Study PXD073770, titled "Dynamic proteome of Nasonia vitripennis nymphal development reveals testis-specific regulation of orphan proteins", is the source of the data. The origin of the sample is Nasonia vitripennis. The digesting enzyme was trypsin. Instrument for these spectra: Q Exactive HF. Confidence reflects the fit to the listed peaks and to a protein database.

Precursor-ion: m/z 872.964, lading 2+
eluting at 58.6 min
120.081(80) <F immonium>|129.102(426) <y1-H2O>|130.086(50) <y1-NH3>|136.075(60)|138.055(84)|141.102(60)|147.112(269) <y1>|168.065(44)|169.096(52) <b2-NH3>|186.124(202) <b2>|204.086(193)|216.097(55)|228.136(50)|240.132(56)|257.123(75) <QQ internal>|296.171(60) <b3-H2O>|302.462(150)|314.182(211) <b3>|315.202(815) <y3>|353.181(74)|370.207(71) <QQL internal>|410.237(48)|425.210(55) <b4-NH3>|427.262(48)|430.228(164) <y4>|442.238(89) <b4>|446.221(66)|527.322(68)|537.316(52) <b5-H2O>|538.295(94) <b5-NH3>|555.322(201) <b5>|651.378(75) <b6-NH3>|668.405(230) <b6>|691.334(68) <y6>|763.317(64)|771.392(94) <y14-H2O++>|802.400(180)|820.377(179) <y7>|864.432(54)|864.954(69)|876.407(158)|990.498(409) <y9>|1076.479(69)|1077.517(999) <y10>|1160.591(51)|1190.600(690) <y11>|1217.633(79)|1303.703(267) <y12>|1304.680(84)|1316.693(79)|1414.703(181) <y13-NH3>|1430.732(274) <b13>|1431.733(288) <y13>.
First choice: GKQQLISGIENFDPAK (secure, 99%)
Modified residues: none
Monoisotopic mass: 1743.9155 Da
Explained intensity: 78%
Bonds covered: 11 of 15
Order not fixed by the main ion series: G1-K2, G8-I9, N11-F12, P14-A15